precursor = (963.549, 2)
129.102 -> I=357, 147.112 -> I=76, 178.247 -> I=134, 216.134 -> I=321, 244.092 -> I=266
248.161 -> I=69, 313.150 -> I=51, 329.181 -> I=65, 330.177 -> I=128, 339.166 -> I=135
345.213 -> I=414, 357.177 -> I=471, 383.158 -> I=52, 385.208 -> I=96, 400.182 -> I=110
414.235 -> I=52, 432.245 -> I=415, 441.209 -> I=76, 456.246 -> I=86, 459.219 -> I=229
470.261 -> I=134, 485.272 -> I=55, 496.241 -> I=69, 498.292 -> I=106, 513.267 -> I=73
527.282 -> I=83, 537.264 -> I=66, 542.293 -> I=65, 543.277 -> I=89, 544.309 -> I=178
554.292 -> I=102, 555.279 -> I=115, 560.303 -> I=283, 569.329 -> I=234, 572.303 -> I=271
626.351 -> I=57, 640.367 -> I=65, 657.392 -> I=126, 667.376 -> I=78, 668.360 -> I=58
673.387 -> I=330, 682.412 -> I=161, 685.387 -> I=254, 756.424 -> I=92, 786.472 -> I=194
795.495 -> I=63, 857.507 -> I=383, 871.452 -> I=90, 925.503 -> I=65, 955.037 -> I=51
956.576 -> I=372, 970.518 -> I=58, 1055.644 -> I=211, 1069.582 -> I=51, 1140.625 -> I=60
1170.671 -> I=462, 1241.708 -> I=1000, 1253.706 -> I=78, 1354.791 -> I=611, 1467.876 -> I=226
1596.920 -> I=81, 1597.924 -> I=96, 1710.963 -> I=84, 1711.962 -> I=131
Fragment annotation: 147.112 (y1 +K); 248.161 (y2 +T); 345.213 (y3 +P); 432.245 (y4 +S); 560.303 (y5 +Q); 673.387 (y6 +L); 786.472 (y7 +L); 857.507 (y8 +A); 956.576 (y9 +V); 1055.644 (y10 +V); 1170.671 (y11 +D); 1241.708 (y12 +A); 1354.791 (y13 +I); 1467.876 (y14 +L); 1596.920 (y15 +E); 1710.963 (y16 +N); 216.134 (b2 +SK); 330.177 (b3 +N); 459.219 (b4 +E); 572.303 (b5 +L); 685.387 (b6 +I); 756.424 (b7 +A); 871.452 (b8 +D); 970.518 (b9 +V); 1069.582 (b10 +V); 1140.625 (b11 +A); 1253.706 (b12 +L); 129.102 (y1-18); 414.235 (y4-18); 542.293 (y5-18); 543.277 (y5-17); 313.150 (b3-17); 441.209 (b4-18); 554.292 (b5-18); 555.279 (b5-17); 667.376 (b6-18); 668.360 (b6-17); 544.309 (a5); 657.392 (a6); 955.037 (precursor-17^2); 244.092 (int(NE)); 329.181 (int(LQS)); 339.166 (int(NEL-18)); 357.177 (int(NEL)); 385.208 (int(ADVV)); 470.261 (int(NELI)); 485.272 (int(KNEL)); 1597.924 (y15 iso1); 1711.962 (y16 iso1)
Best hit: SKNELIADVVALLQSPTK - high
Molecular formula: C85H148N22O28
Monoisotopic mass: 1925.0833 Da
Matched intensity: 87%

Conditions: Species of origin: Prevotella intermedia ATCC 25611 = DSM 20706. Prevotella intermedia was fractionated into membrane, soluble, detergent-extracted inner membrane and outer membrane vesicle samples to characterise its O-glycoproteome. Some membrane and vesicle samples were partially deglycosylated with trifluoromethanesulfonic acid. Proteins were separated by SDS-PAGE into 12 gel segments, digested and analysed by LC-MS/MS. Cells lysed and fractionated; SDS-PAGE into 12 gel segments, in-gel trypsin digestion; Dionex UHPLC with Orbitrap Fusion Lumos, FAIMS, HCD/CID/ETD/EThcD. Proteolysis was carried out with trypsin. Instrument for these spectra: Orbitrap Fusion Lumos.